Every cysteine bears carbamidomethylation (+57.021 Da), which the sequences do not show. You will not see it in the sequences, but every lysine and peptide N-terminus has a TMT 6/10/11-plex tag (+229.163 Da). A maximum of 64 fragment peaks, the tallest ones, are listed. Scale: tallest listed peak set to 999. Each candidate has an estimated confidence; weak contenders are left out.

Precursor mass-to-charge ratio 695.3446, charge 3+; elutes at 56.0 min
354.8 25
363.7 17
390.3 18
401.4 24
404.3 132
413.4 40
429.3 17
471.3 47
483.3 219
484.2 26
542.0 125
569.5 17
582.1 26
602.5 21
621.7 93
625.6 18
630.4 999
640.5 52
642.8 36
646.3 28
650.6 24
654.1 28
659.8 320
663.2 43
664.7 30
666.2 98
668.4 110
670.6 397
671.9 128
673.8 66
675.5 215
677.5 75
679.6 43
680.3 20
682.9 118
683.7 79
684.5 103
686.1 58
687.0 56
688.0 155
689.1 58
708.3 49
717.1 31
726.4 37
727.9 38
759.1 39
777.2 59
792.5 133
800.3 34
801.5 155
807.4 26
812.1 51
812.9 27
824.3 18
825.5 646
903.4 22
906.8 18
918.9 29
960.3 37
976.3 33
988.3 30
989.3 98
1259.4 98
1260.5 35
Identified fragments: y5 = 483.3; y6 = 630.4; y12 = 1259.4; y15²⁺ = 759.1; b2 = 471.3; b5 = 726.4; b6 = 825.5; b11²⁺ = 684.5; b12²⁺ = 727.9; b13²⁺ = 801.5; b11-H2O²⁺ = 675.5; b13-H2O²⁺ = 792.5; y12-H2O²⁺ or y12-NH3²⁺ = 621.7; y5 13C = 484.2; y12 13C = 1260.5
Candidate: IQPGTVPGCNNSM(+15.99)PGGPR, 0.99
Modifications: oxidation on M13; Molecular formula: C83[13C]4H143N26[15N]O28S2; Explained intensity: 48%; Protein match: Phospholipid phosphatase-related protein type 4 (Plppr4, Q7TME0); Taxon: Mus musculus; Residues whose order the peaks leave open: I1-Q2, G4-T5, P7-N11, P14-R18

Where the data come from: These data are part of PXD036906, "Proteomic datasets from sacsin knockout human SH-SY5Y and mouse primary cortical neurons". This sample is of Mus musculus origin. The peptides result from digestion with trypsin. Precursor fragmentation: CID. Fragment masses are of low resolution, good to about 0.5 m/z.